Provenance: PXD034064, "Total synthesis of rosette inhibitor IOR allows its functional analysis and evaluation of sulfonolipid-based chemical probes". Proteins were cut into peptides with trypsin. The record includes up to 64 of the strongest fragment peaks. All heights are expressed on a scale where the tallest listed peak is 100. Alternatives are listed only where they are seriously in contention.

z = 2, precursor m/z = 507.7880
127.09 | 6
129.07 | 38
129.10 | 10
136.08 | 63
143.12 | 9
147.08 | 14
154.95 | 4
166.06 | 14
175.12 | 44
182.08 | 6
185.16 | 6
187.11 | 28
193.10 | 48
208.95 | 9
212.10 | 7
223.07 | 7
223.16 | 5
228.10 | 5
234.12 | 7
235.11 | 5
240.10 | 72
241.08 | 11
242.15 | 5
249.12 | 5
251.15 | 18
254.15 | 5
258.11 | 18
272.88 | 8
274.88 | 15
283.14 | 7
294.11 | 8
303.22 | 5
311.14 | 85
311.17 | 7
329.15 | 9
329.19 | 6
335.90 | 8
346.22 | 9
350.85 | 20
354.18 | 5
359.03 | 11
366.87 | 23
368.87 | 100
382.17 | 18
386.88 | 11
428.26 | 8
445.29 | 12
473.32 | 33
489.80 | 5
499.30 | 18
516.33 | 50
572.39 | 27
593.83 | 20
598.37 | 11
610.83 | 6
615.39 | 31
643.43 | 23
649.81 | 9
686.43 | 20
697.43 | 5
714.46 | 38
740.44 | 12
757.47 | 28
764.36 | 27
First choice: EQAAVAVK[+43.0058]R (confidence 0.90)
Elemental formula: C42H75N15O14; Error: -0.3 ppm; Explained intensity: 39%; Bonds covered: 7 of 8; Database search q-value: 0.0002; Source protein: Dynein (PTSG_09935, F2UNK1); Protein positions: 250-258; Stretches of unproven order: E1-Q2
Identified fragments: 175.12: y1 | 240.10: b2-H2O | 241.08: b2-NH3 | 242.15: int AAV | 258.11: b2 | 311.14: b3-H2O | 329.15: b3 | 329.19: y2-NH3 | 346.22: y2 | 382.17: b4-H2O | 428.26: y3-NH3 | 445.29: y3 | 499.30: y4-NH3 | 516.33: y4 | 598.37: y5-NH3 | 615.39: y5 | 686.43: y6 | 740.44: y7-NH3 | 757.47: y7